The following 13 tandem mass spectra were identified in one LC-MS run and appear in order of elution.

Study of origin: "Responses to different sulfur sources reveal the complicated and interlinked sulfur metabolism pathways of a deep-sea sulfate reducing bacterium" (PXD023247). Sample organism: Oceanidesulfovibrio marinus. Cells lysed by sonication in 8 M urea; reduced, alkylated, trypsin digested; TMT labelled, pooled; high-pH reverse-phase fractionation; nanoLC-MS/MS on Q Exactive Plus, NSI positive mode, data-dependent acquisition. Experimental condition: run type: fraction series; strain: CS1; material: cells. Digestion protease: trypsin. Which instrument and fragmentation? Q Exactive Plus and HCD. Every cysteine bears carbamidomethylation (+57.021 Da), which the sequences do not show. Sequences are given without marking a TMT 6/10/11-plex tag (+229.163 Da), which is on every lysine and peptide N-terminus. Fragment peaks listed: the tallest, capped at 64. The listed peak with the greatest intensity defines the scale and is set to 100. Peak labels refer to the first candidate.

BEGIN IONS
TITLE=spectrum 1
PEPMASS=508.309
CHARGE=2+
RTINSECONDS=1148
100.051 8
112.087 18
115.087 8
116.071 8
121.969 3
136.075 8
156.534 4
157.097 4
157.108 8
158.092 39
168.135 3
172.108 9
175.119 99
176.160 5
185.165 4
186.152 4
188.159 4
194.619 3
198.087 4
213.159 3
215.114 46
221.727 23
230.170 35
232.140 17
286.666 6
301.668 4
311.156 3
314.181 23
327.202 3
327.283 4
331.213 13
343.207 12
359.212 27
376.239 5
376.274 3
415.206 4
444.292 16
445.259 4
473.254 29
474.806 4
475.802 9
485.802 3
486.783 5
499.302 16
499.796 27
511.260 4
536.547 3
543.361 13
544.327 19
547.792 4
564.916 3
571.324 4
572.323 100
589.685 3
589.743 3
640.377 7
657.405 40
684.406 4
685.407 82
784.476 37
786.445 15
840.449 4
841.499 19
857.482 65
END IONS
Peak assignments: 112.087 [immonium R-NH3], 157.097 [internal-VG], 157.108 [y(1)-H2O], 158.092 [y(1)-NH3], 175.119 [y(1)], 185.165 [internal-VI-CO], 213.159 [internal-VI], 215.114 [y(2)-NH3], 230.170 [cleaved tag], 232.140 [y(2)], 314.181 [y(3)-NH3], 327.202 [internal-NVI], 359.212 [b(1)], 444.292 [y(4)], 445.259 [a(2)], 473.254 [b(2)], 499.302 [precursor-H2O^2], 499.796 [precursor-NH3^2], 543.361 [y(5)], 544.327 [a(3)], 572.323 [b(3)], 640.377 [y(6)-NH3], 657.405 [y(6)], 685.407 [b(4)], 784.476 [b(5)], 841.499 [b(6)]
Sequence: ENVIVGR
Assignment confidence: 0.85
Close rivals: ENVLVGR (0.15)
Elemental formula: C41[13C]4H79N12[15N]O13

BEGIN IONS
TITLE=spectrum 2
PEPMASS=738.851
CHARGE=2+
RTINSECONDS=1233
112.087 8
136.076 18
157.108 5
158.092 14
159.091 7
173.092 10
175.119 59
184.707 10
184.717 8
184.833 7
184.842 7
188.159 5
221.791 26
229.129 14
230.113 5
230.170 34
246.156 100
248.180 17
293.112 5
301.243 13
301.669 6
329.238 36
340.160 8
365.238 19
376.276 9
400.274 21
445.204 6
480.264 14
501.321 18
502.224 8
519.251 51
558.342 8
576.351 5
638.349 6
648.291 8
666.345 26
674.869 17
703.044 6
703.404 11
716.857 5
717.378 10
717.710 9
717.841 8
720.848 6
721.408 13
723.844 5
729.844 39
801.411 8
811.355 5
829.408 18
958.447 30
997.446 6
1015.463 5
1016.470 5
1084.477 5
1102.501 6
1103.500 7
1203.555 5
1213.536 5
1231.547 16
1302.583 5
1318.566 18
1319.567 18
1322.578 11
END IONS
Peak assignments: 112.087 [immonium R-NH3], 136.076 [immonium Y], 157.108 [y(1)-H2O], 158.092 [y(1)-NH3], 159.091 [immonium W], 175.119 [y(1)], 229.129 [y(2)-NH3], 230.170 [cleaved tag], 246.156 [y(2)], 293.112 [internal-YE], 365.238 [a(1)], 445.204 [y(4)-NH3], 480.264 [b(2)], 502.224 [y(5)-NH3], 519.251 [y(5)], 638.349 [a(3)], 648.291 [y(6)], 666.345 [b(3)], 729.844 [precursor-H2O^2], 801.411 [a(4)], 811.355 [y(7)], 829.408 [b(4)], 958.447 [b(5)], 997.446 [y(8)], 1015.463 [b(6)], 1016.470 [b(6) 13C], 1084.477 [y(9)], 1102.501 [b(7)], 1103.500 [b(7) 13C], 1203.555 [a(8)], 1213.536 [b(8)-H2O], 1231.547 [b(8)], 1302.583 [b(9)]
Sequence: YSWYEGSEAR
Assignment confidence: 0.99
Elemental formula: C64[13C]4H94N15[15N]O21

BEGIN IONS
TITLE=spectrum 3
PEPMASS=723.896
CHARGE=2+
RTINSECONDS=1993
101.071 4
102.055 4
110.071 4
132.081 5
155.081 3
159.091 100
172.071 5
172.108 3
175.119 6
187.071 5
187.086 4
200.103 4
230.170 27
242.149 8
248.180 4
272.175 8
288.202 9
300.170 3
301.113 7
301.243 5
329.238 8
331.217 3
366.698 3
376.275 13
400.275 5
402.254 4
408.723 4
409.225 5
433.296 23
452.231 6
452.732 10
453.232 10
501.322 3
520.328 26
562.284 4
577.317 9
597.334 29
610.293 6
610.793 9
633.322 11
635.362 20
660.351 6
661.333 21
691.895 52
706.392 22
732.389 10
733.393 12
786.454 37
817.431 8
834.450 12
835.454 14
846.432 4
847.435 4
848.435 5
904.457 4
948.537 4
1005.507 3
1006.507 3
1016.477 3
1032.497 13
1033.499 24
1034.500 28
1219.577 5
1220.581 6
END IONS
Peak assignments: 102.055 [immonium E], 175.119 [y(1)], 230.170 [cleaved tag], 288.202 [y(2)], 301.243 [a(1)], 329.238 [b(1)], 400.275 [b(2)], 501.322 [b(3)], 597.334 [y(5)-CH4SO], 661.333 [y(5)], 691.895 [precursor-CH4SO^2], 786.454 [b(6)]
Sequence: VATLGDPM[Oxidation]EIR
Assignment confidence: 0.90
Elemental formula: C59[13C]4H108N15[15N]O20S
Further peaks fit a co-eluting peptide: TACAVNGEWIQADSGK, charge 3, m/z 722.38; its peaks: 376.275 [y(1)], 402.254 [b(2)], 433.296 [y(2)], 520.328 [y(3)], 562.284 [b(3)], 633.322 [b(4)], 706.392 [y(5)], 732.389 [b(5)], 834.450 [y(6)], 846.432 [b(6)], 1032.497 [b(8)]

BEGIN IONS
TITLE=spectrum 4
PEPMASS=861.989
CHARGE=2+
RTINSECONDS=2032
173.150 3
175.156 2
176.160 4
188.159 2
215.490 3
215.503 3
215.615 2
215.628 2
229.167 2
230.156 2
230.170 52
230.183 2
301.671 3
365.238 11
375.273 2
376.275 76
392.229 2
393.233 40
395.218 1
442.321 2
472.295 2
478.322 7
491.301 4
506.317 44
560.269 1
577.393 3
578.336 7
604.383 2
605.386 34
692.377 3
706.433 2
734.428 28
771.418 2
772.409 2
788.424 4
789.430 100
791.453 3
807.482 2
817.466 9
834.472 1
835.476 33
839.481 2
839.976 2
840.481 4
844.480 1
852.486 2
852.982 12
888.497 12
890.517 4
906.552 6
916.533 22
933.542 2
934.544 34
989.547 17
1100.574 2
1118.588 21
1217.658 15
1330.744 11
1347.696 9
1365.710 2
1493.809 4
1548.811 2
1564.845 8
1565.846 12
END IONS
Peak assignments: 230.170 [cleaved tag], 365.238 [a(1)], 376.275 [y(1)], 393.233 [b(1)], 395.218 [y(5)^2], 478.322 [a(2)], 491.301 [y(2)], 506.317 [b(2)], 577.393 [a(3)], 578.336 [y(3)], 605.386 [b(3)], 692.377 [y(4)], 706.433 [a(4)], 734.428 [b(4)], 771.418 [y(5)-H2O], 772.409 [y(5)-NH3], 789.430 [y(5)], 807.482 [a(5)], 817.466 [b(5)-H2O], 835.476 [b(5)], 852.982 [precursor-H2O^2], 888.497 [y(6)], 906.552 [a(6)], 916.533 [b(6)-H2O], 934.544 [b(6)], 989.547 [y(7)], 1100.574 [y(8)-H2O], 1118.588 [y(8)], 1217.658 [y(9)], 1330.744 [y(10)], 1347.696 [b(10)]
Sequence: YLVETVPNSDK
Assignment confidence: 0.99
Elemental formula: C72[13C]8H129N15[15N]2O24

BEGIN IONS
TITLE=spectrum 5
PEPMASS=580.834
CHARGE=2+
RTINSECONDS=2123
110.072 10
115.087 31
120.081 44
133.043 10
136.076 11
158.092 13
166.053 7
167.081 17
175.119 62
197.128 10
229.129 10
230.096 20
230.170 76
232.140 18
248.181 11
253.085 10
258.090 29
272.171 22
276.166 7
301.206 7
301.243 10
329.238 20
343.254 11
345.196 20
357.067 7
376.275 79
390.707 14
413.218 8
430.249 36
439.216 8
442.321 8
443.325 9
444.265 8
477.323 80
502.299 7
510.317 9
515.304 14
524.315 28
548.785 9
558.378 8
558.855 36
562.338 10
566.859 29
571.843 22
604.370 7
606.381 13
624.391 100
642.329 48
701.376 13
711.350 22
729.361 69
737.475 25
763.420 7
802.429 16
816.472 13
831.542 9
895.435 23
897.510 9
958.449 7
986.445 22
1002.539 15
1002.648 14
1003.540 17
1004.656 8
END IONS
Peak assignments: 158.092 [y(1)-NH3], 175.119 [y(1)], 229.129 [y(2)-NH3], 230.170 [cleaved tag], 345.196 [b(1)], 444.265 [b(2)], 515.304 [b(3)], 701.376 [b(4)], 802.429 [b(5)], 816.472 [y(7)], 897.510 [b(6)-H2O]
Sequence: DVAWTLAR
Assignment confidence: 0.90
Elemental formula: C50[13C]4H86N13[15N]O14

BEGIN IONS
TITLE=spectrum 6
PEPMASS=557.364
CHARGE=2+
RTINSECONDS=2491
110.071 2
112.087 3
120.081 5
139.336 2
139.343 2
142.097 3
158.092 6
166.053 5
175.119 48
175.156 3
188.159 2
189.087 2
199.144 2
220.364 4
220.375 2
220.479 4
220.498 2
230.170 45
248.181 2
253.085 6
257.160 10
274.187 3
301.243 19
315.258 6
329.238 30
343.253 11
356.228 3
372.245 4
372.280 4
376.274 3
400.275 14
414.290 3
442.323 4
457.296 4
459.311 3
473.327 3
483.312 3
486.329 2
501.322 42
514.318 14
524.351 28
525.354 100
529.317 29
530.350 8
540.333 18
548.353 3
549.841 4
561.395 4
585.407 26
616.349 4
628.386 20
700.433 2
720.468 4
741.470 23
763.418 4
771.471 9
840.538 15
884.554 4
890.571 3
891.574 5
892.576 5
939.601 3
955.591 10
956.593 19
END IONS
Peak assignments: 112.087 [immonium R-NH3], 158.092 [y(1)-NH3], 175.119 [y(1)], 230.170 [cleaved tag], 257.160 [y(2)-NH3], 274.187 [y(2)], 315.258 [a(1)], 343.253 [b(1)], 356.228 [y(3)-NH3], 414.290 [b(2)], 501.322 [a(3)], 529.317 [b(3)], 548.353 [precursor-H2O^2], 585.407 [y(5)], 628.386 [b(4)], 700.433 [y(6)], 741.470 [b(5)], 771.471 [y(7)], 840.538 [b(6)], 939.601 [b(7)]
Sequence: LADVIVVR
Assignment confidence: 0.99
Elemental formula: C48[13C]4H93N12[15N]O13

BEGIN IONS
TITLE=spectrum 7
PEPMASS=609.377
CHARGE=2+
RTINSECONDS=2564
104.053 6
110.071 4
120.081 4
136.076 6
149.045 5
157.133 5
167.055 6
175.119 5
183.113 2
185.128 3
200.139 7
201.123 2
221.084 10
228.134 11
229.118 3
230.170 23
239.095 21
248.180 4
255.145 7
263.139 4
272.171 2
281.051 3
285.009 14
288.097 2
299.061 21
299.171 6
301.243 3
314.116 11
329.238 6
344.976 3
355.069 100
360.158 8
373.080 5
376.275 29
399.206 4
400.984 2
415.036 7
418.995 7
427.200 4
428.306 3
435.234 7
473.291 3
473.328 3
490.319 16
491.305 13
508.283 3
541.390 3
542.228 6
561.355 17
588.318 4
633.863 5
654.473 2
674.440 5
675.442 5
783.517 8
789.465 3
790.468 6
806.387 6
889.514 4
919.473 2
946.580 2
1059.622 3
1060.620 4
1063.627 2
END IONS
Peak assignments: 136.076 [immonium Y], 175.119 [y(1)], 230.170 [cleaved tag], 255.145 [y(2)-NH3], 272.171 [y(2)], 301.243 [a(1)], 329.238 [b(1)], 428.306 [b(2)], 435.234 [y(3)], 541.390 [b(3)], 654.473 [b(4)], 783.517 [b(5)], 889.514 [y(7)], 946.580 [b(6)]
Sequence: VVLLEYPR
Assignment confidence: 0.90
Elemental formula: C55[13C]4H97N12[15N]O14

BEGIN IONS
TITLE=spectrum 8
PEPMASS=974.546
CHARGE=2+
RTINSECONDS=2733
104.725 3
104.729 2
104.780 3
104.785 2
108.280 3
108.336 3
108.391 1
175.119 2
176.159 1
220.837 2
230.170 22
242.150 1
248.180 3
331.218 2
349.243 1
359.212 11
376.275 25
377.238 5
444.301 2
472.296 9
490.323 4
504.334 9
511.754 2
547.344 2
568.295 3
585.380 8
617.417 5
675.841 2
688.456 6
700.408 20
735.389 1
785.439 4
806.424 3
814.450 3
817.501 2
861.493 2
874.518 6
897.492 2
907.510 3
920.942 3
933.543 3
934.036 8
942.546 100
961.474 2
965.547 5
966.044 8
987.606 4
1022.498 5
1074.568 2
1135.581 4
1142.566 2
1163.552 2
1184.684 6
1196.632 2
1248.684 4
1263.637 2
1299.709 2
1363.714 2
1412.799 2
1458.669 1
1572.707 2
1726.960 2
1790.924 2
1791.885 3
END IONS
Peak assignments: 230.170 [cleaved tag], 331.218 [a(1)], 359.212 [b(1)], 376.275 [y(1)], 444.301 [a(2)], 472.296 [b(2)], 504.334 [y(2)], 585.380 [b(3)], 617.417 [y(3)], 688.456 [y(4)], 700.408 [b(4)], 814.450 [b(5)], 817.501 [y(5)], 874.518 [y(6)], 897.492 [b(6)-CH4SO], 942.546 [precursor-CH4SO^2], 965.547 [precursor-H2O^2], 966.044 [precursor-H2O^2 13C], 987.606 [y(7)], 1074.568 [b(7)], 1184.684 [y(9)-CH4SO], 1196.632 [b(9)-CH4SO], 1248.684 [y(9)], 1299.709 [y(10)-CH4SO], 1363.714 [y(10)], 1412.799 [y(11)-CH4SO]
Sequence: ELLDNM[Oxidation]LGEALQK
Assignment confidence: 0.99
Elemental formula: C79[13C]8H148N18[15N]2O27S
Further peaks fit a co-eluting peptide: FIGGSDNQDFFDK, charge 2, m/z 974.50; its peaks: 490.323 [b(2)], 547.344 [b(3)], 785.439 [y(4)], 806.424 [b(6)], 1142.566 [y(7)], 1163.552 [b(9)], 1458.669 [y(11)], 1572.707 [b(12)]

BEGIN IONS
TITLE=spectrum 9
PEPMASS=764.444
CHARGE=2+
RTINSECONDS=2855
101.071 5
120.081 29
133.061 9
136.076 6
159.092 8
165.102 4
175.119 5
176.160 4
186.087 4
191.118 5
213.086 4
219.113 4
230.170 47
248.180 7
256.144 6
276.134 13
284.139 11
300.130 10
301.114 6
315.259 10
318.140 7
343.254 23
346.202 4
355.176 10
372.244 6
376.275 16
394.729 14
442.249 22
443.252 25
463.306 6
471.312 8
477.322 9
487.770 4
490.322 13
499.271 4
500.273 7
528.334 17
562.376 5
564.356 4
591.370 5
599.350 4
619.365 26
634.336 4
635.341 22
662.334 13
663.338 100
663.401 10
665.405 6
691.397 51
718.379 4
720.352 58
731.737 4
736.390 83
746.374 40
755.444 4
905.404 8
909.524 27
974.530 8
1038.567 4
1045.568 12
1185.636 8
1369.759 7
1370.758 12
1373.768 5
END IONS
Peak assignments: 120.081 [immonium F], 230.170 [cleaved tag], 315.259 [a(1)], 343.254 [b(1)], 376.275 [y(1)], 477.322 [y(2)], 490.322 [b(2)], 564.356 [y(3)], 591.370 [a(3)], 619.365 [b(3)], 665.405 [y(4)], 755.444 [precursor-H2O^2], 909.524 [y(6)], 1038.567 [y(7)], 1185.636 [y(8)]
Sequence: LFEPFTSTK
Assignment confidence: 0.99
Elemental formula: C67[13C]8H116N12[15N]2O19

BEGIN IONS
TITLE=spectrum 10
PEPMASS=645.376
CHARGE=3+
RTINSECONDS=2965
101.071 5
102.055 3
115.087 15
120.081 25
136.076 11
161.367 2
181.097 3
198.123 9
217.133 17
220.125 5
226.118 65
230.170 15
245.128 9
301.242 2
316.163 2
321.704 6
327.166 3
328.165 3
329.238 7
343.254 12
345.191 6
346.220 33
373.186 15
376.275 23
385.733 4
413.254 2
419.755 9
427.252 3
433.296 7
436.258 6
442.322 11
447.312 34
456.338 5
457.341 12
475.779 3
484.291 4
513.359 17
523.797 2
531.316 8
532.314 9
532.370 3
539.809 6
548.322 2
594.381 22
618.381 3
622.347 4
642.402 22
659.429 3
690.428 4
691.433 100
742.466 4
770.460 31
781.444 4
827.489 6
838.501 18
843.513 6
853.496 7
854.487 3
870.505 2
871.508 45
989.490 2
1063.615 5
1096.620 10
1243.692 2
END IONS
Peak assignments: 101.071 [immonium Q], 102.055 [immonium E], 120.081 [immonium F], 198.123 [internal-PQ-CO], 217.133 [internal-FP-CO], 226.118 [internal-PQ], 230.170 [cleaved tag], 245.128 [internal-FP], 301.242 [a(1)], 316.163 [internal-PFA], 327.166 [internal-QTP], 329.238 [b(1)], 346.220 [y(4)^2], 373.186 [internal-PQF], 376.275 [y(1)], 419.755 [y(5)^2], 442.322 [b(2)], 447.312 [y(2)], 513.359 [b(3)], 523.797 [y(7)-NH3^2], 532.314 [y(7)^2], 594.381 [y(3)], 642.402 [b(4)], 691.433 [y(4)], 742.466 [a(5)], 770.460 [b(5)], 838.501 [y(5)], 843.513 [a(6)], 853.496 [b(6)-H2O], 854.487 [b(6)-NH3], 871.508 [b(6)], 1063.615 [y(7)], 1096.620 [b(8)], 1243.692 [b(9)]
Sequence: VLAEQTPQFPFAK
Assignment confidence: 0.99
Elemental formula: C86[13C]8H146N18[15N]2O23

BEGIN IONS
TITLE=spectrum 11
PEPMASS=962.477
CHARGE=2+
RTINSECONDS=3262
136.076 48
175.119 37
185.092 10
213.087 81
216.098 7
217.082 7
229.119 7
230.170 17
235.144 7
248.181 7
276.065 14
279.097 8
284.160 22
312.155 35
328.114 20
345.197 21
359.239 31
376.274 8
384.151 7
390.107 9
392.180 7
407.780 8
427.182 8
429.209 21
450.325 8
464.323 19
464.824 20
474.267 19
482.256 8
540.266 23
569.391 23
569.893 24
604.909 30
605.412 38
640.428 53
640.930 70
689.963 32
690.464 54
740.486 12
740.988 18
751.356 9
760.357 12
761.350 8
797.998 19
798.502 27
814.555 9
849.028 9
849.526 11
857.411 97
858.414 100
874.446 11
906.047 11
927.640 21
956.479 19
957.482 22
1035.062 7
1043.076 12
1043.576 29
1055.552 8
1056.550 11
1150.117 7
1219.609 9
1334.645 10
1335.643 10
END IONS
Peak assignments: 136.076 [immonium Y], 175.119 [y(1)], 230.170 [cleaved tag], 345.197 [b(1)], 482.256 [b(2)], 751.356 [b(5)], 857.411 [y(6)-NH3], 858.414 [y(6)-NH3 13C], 874.446 [y(6)]
Sequence: DHGPDLADYLEFFR
Assignment confidence: 0.90
Elemental formula: C86[13C]4H127N20[15N]O26
Further peaks fit a co-eluting peptide: KLNIPIAAVTDTNCDPDVIDYVVPGNDDAIR, charge 4, m/z 961.26; its peaks: 359.239 [y(3)], 474.267 [y(4)], 760.357 [y(7)], 814.555 [b(3)], 927.640 [b(4)], 956.479 [y(9)], 1055.552 [y(10)]

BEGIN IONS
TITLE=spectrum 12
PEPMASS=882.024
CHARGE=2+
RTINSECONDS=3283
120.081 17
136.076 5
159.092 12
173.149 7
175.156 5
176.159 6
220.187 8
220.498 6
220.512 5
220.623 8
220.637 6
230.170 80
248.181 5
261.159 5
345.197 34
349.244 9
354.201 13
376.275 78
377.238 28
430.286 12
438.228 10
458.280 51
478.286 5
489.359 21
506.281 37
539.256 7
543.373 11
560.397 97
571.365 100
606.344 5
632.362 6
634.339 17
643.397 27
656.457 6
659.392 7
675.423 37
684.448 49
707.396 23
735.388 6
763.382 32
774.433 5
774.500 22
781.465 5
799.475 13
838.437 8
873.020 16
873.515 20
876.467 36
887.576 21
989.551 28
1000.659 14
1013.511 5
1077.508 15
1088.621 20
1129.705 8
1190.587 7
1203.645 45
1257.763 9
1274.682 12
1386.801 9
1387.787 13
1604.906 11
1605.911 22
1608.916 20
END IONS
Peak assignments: 120.081 [immonium F], 230.170 [cleaved tag], 349.244 [a(1)], 376.275 [y(1)], 377.238 [b(1)], 478.286 [a(2)], 489.359 [y(2)], 506.281 [b(2)], 543.373 [y(3)-NH3], 560.397 [y(3)], 606.344 [a(3)], 634.339 [b(3)], 675.423 [y(4)], 735.388 [a(4)], 763.382 [b(4)], 873.020 [precursor-H2O^2], 873.515 [precursor-NH3^2], 876.467 [b(5)], 887.576 [y(6)], 989.551 [b(6)], 1000.659 [y(7)], 1088.621 [b(7)], 1129.705 [y(8)], 1203.645 [b(8)], 1257.763 [y(9)], 1274.682 [b(9)], 1386.801 [y(10)]
Sequence: FEQELLVDALK
Assignment confidence: 0.99
Elemental formula: C76[13C]8H137N15[15N]2O23
Further peaks fit a co-eluting peptide: AM[Oxidation]ALNESDIFLGNWMPSM[Oxidation]K, charge 3, m/z 882.45; its peaks: 632.362 [b(4)], 707.396 [y(4)], 838.437 [y(5)], 1077.508 [b(8)], 1190.587 [b(9)]

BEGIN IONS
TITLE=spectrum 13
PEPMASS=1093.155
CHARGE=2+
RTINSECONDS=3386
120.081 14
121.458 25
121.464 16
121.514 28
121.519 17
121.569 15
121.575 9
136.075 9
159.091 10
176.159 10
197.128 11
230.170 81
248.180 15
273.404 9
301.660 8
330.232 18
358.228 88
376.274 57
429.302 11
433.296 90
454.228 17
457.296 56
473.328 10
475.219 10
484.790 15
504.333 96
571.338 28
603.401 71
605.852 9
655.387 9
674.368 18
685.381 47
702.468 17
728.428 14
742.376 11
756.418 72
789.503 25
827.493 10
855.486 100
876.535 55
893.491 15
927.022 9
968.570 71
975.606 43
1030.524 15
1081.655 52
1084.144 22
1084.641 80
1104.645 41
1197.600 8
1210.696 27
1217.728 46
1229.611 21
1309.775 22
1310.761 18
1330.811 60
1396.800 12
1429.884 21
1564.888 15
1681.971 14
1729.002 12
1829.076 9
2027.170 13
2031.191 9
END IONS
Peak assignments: 230.170 [cleaved tag], 330.232 [a(1)], 358.228 [b(1)], 376.274 [y(1)], 429.302 [a(2)], 433.296 [y(2)], 457.296 [b(2)], 504.333 [y(3)], 571.338 [b(3)], 603.401 [y(4)], 685.381 [b(4)], 702.468 [y(5)], 728.428 [a(5)], 756.418 [b(5)], 789.503 [y(6)], 827.493 [a(6)], 855.486 [b(6)], 876.535 [y(7)], 968.570 [b(7)], 975.606 [y(8)], 1081.655 [b(8)], 1084.144 [precursor-H2O^2], 1084.641 [precursor-NH3^2], 1104.645 [y(9)], 1210.696 [b(9)], 1217.728 [y(10)], 1309.775 [b(10)], 1330.811 [y(11)], 1396.800 [b(11)], 1429.884 [y(12)], 1564.888 [b(13)-H2O], 1681.971 [b(14)], 1729.002 [y(15)]
Sequence: QVNNAVLLEVSSVVAGK
Assignment confidence: 0.99
Elemental formula: C91[13C]8H171N23[15N]2O29